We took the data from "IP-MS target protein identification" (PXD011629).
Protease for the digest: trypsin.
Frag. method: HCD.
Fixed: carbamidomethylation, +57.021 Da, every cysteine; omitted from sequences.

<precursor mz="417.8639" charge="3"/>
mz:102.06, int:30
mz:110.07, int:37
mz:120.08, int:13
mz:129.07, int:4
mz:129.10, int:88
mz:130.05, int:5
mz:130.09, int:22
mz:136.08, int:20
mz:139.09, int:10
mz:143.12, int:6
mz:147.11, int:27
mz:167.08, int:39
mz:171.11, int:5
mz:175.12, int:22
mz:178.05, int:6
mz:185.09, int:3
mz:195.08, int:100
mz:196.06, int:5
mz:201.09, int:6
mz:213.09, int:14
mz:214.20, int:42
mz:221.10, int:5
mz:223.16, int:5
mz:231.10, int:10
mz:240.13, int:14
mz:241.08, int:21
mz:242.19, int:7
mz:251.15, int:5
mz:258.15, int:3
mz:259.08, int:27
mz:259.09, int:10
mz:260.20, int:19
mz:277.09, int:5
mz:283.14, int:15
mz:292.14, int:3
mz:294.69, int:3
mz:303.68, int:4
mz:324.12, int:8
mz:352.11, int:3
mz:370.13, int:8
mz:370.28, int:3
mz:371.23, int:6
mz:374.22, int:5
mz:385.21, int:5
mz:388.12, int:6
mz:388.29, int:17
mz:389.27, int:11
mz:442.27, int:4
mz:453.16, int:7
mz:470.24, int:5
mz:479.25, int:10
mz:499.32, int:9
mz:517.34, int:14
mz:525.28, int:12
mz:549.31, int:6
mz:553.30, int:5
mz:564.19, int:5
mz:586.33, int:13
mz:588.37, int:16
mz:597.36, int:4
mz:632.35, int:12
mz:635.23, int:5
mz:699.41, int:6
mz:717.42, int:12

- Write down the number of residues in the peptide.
  Residues: 10.

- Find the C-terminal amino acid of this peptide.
  It is lysine (K).

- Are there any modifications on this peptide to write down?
  Yes; oxidation on M2.

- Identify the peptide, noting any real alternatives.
  EM[+15.9949]EEEAEKLK
Assignment confidence: 99%

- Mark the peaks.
  y1 147.11, y2 260.20, y3 388.29, y4 517.34, y5 588.37, y5²⁺ 294.69, y6 717.42, b2 277.09, y1-H2O 129.10, y1-NH3 130.09, y2-H2O 242.19, y3-H2O 370.28, y4-H2O 499.32, y6-H2O 699.41, y8-H2O²⁺ 479.25, b2-CH4SO 213.09, b2-H2O 259.08, b3-H2O 388.12, a1 102.06, internal-AEKL 442.27